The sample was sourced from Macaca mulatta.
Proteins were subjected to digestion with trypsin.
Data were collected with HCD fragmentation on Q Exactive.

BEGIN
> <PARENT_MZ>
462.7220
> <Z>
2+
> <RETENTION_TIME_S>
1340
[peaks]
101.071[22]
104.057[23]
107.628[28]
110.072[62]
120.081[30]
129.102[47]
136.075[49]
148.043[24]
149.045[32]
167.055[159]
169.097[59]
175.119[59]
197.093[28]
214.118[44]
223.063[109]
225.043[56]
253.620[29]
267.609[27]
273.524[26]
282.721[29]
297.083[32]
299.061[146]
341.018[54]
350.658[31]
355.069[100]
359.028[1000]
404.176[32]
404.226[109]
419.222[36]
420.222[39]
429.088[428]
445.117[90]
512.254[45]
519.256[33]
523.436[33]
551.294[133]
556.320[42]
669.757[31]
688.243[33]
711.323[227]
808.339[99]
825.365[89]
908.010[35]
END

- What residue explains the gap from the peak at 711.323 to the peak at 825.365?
  Here the gap is 114.042, a match for asparagine (N) with its residue mass of 114.043.

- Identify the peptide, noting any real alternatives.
  1. VNC[+57.0215]FQTR | almost certain, 99%

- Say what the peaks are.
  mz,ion
101.07,imm. Q
120.08,imm. F
175.12,y_1+
197.09,b_2-NH3+
214.12,b_2+
404.18,y_6-H2O++
404.23,y_3+
551.29,y_4+
711.32,y_5+
808.34,y_6-NH3+
825.37,y_6+

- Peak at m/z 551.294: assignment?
  That's y_4+ at m/z 551.294, in other words the last 4 residues (FQTR), charge 1+.

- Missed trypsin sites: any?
  Zero missed sites.